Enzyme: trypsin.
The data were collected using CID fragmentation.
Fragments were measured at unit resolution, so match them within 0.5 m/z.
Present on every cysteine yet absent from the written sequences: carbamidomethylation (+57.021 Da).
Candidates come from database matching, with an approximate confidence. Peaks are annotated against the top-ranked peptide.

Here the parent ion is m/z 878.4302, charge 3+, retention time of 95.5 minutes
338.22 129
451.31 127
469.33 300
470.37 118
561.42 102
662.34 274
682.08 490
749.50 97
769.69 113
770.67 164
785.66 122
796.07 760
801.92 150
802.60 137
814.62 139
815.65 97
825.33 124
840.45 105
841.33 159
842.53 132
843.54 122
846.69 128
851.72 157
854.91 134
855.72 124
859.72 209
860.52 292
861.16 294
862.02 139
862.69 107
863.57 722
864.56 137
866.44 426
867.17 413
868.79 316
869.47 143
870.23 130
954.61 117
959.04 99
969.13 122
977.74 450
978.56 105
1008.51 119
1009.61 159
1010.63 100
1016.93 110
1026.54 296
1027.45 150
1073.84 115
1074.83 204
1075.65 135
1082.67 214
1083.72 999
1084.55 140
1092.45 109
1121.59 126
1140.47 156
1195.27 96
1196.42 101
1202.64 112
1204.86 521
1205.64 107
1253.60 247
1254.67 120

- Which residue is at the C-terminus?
  Arginine, written R.

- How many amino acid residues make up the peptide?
  A total of 23 residues.

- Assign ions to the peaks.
  561.42 y5 | 662.34 y6 +T | 749.50 y7 +S | 1026.54 y9 +YN | 1253.60 y11 +NI | 785.66 y14++ +SND | 977.74 y17++ +LDR | 1083.72 y19++ +PD | 1204.86 y21++ +EL | 1008.51 y9-H2O | 1121.59 y10-H2O | 338.22 b3-NH3 | 682.08 b12-H2O++ | 863.57 y8 or y15++ | 1027.45 y9 isotope | 1254.67 y11 isotope

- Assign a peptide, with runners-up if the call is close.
  QPELPDLDRSNDNIYNSTTSVVR, 99%

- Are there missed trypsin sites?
  1 altogether: after R9.

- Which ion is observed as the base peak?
  m/z 1083.72 is y19++: the last 19 residues (PDLDRSNDNIYNSTTSVVR), charge 2+.

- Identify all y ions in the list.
  y5, y6, y7, y9, y11, y14, y17, y19 and y21.